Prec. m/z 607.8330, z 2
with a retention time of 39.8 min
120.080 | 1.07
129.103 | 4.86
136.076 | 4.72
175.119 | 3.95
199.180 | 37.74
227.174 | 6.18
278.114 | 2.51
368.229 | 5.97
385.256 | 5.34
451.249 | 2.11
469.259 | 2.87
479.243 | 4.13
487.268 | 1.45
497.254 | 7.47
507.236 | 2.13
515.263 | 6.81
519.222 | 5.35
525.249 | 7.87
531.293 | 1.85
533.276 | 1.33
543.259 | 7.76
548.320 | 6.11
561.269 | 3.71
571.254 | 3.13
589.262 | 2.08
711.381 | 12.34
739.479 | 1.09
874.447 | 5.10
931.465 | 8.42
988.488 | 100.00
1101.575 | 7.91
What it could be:
* LIGGYYYPIR 0.75
* LLGGYYYPIR 0.25
The sequence fits with Ile and with Leu.
Observed mass: 1213.651 Da
Peak assignments under the best match: 136.076: immonium Y, 175.119: y1, 199.180: a2, 227.174: b2, 278.114: int. GGY, 368.229: y3-17, 385.256: y3, 531.293: y4-17, 548.320: y4, 711.381: y5, 874.447: y6, 931.465: y7, 988.488: y8, 1101.575: y9

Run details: The digestion used trypsin.